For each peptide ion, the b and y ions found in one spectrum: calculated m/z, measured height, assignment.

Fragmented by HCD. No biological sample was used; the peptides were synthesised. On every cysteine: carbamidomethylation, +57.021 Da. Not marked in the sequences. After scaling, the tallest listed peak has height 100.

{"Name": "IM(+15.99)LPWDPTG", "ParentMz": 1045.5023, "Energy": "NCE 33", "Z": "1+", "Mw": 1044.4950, "mz": [177.087,261.127,274.140,374.211,389.167,471.264,575.246,657.343,672.299,772.370,785.383], "int": [4,100,44,60,30,5,3,7,85,13,29], "ion": ["y2","b2","y3","b3","y4","b4","y5","b5","y6","b6","y7"]}

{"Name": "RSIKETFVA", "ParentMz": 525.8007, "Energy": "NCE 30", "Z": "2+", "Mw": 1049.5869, "mz": [189.123,307.685,357.224,358.208,431.743,481.277,485.319,614.362,715.410,862.478], "int": [32,4,32,14,75,100,25,32,21,43], "ion": ["y2","b5++","b3","b6++","b7++","b8++","b4","b5","b6","b7"]}

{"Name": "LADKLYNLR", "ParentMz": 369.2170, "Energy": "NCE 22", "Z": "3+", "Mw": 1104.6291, "mz": [175.119,185.128,288.203,402.246,403.748,428.250,461.261,496.780,565.309,678.393], "int": [2,5,2,7,17,5,35,100,17,13], "ion": ["y1","b2","y2","y3","y6++","b4","y7++","y8++","y4","y5"]}

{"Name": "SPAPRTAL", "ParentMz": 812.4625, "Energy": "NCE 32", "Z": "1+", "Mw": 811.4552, "mz": [185.092,256.129,509.283,557.341,610.331,628.378,681.368,725.430], "int": [28,18,90,100,37,37,38,22], "ion": ["b2","b3","b5","y5","b6","y6","b7","y7"]}

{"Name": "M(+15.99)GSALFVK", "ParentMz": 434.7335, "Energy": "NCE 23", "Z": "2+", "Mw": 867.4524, "mz": [147.113,205.064,246.181,292.096,332.705,363.133,393.250,506.334,577.371,623.286,664.403,721.424], "int": [91,85,98,21,6,10,100,45,70,25,71,89], "ion": ["y1","b2","y2","b3","y6++","b4","y3","y4","y5","b6","y6","y7"]}

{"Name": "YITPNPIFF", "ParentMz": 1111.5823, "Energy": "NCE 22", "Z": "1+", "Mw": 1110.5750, "mz": [313.155,378.202,523.292,589.298,637.334,686.351,734.387,799.435,835.435,946.503], "int": [3,3,31,13,1,3,100,37,25,45], "ion": ["y2","b3","y4","b5","y5","b6","y6","b7","y7","b8"]}

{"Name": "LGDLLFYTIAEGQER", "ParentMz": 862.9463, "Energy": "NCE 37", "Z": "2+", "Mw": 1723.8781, "mz": [171.113,175.119,286.140,304.162,399.224,432.220,489.242,512.308,618.284,659.376,689.321,802.405,903.453,1066.516,1213.585,1326.669,1439.753,1611.801], "int": [7,22,100,4,25,2,34,3,10,1,28,22,45,67,79,23,1,1], "ion": ["b2","y1","b3","y2","b4","y3","y4","b5","y5","b6","y6","y7","y8","y9","y10","y11","y12","y14"]}

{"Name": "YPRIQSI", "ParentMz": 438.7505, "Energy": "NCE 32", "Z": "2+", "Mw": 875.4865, "mz": [132.102,219.134,357.219,417.224,530.309,616.378,658.367,713.430,745.399], "int": [71,58,12,22,40,36,49,100,19], "ion": ["y1","y2","y6++","b3","b4","y5","b5","y6","b6"]}

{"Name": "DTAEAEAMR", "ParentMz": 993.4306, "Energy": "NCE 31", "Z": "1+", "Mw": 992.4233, "mz": [175.119,288.119,377.197,417.162,488.199,577.276,617.241,688.278,878.404], "int": [43,8,39,11,16,47,15,14,100], "ion": ["y1","b3","y3","b4","b5","y5","b6","b7","y8"]}